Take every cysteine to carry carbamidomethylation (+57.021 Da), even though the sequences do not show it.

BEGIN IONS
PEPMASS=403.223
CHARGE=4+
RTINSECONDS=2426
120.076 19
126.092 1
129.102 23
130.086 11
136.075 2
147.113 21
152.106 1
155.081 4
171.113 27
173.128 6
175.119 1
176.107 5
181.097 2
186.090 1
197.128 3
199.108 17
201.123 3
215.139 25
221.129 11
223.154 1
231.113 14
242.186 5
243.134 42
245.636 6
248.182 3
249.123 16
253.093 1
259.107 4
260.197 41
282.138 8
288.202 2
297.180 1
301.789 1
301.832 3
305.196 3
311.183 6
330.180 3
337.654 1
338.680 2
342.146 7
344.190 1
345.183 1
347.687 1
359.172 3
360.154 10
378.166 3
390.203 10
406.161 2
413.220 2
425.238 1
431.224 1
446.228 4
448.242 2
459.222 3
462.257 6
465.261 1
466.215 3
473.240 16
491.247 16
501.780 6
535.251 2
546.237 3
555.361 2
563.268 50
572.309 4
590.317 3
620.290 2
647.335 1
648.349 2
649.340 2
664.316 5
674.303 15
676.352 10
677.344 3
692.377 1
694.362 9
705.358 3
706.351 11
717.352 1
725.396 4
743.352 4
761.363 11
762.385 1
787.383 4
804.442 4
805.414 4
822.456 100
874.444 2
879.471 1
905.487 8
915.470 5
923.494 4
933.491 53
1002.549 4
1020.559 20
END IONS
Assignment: LEFTVPTPGRHDLK [secure]
Modifications: none | Elemental formula: C73H116N20O21 | Calculated monoisotopic mass: 1608.8624 Da | Protein match: RNA helicase (SMACR_04342, A0A8S9A3V3) | Residues: 2158-2171 | Species: Sordaria macrospora | Measured neutral mass: 1608.863 Da | Residues whose order the peaks leave open: L1-E2, G9-D12
Assigned peaks: 822.456 [y7], 563.268 [int PGRHD], 243.134 [b2], 260.197 [y2], 171.113 [int PT-CO], 215.139 [a2], 129.102 [y1-H2O], 147.113 [y1], 1020.559 [y9], 199.108 [int PT], 491.247 [b4], 473.240 [b4-H2O], 249.123 [int FT], 231.113 [int FT-H2O], 130.086 [y1-NH3], 221.129 [int FT-CO], 390.203 [b3], 360.154 [int EFT-H2O], 676.352 [int PGRHDL], 905.487 [y8-H2O], 462.257 [y8^2], 173.128 [int TV-CO], 501.780 [y9-H2O^2], 311.183 [int PGR], 242.186 [y2-H2O], 572.309 [b5-H2O], 155.081 [int PG], 725.396 [y6], 1002.549 [y9-H2O], 923.494 [y8], 804.442 [y7-H2O], 201.123 [int TV], 197.128 [int VP], 378.166 [int EFT], 590.317 [b5], 466.215 [int GRHD], 181.097 [int PT-H2O], 448.242 [int PGRH], 253.093 [int HD]

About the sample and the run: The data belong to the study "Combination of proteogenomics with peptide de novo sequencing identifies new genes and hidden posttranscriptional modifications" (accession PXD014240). The sample analysed here came from Sordaria macrospora. Sample conditions: strain: R19027 (wild type); genotype: wild type; genome: PRJNA391581; material: mycelium; time: 7 days; medium: BMM liquid medium; method: trypsin digestion, pH 8. The proteins had been digested by trypsin.